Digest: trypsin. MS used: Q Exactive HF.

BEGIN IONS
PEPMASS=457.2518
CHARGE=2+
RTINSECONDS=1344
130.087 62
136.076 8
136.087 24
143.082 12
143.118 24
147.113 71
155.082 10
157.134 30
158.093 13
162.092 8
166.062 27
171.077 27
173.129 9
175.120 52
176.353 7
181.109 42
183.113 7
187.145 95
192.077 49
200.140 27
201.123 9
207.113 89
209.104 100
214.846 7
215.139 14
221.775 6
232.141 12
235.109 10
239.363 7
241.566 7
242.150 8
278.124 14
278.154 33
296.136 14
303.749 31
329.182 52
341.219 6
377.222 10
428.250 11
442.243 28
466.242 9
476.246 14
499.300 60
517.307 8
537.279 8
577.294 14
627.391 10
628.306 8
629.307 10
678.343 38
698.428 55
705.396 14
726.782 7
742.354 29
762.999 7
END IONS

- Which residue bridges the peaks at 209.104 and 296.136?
  The gap amounts to 87.032; the matching residue is serine (S) at residue mass 87.032.

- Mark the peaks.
  * 147.113 = y1 +K
* 278.154 = y2 +M
* 377.222 = y3 +V
* 705.396 = y6 +SIQ
* 209.104 = b2 +AH
* 296.136 = b3 +S
* 537.279 = b5 +IQ
* 130.087 = y1-NH3
* 278.124 = b3-H2O
* 181.109 = a2
* 329.182 = internal SIQ
* 341.219 = internal IQV
* 428.250 = internal SIQV
* 466.242 = internal HSIQ

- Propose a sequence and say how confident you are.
  AHSIQVMK [very strong, 98%]

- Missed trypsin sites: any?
  None were missed.

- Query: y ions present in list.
  y1, y2, y3 and y6.